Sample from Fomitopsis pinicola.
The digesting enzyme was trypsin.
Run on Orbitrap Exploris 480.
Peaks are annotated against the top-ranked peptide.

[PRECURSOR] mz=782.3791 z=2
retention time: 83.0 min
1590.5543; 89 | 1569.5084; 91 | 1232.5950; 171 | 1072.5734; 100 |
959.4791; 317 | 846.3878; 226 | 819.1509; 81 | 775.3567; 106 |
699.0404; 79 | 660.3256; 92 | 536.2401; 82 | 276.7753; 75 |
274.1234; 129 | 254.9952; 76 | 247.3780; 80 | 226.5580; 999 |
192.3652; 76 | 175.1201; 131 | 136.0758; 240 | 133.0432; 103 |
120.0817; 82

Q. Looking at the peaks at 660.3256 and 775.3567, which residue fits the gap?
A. Observed difference: 115.0311. Matching residue: aspartate (D). Residue mass: 115.0269.

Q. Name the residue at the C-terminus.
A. R (arginine).

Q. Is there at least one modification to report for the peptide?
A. Yes, specifically carbamidomethylation on C4.

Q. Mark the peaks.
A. 133.0432 = imm C(cam), 175.1201 = y1, 660.3256 = y6, 775.3567 = y7, 846.3878 = y8, 959.4791 = y9, 1072.5734 = y10, 1232.5950 = y11

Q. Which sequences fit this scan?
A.
1. MSIC[+57.0215]ILADAADIDR - 99%

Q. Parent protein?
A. Ribosomal protein (DAEQUDRAFT_810705, A0A165R374, Daedalea quercina), residues 65 to 78 (other genes whose proteins hold it: 1).

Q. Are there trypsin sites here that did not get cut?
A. No.

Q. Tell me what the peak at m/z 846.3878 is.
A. The m/z 846.3878 peak is y8, meaning the last 8 residues (ADAADIDR), charge 1+.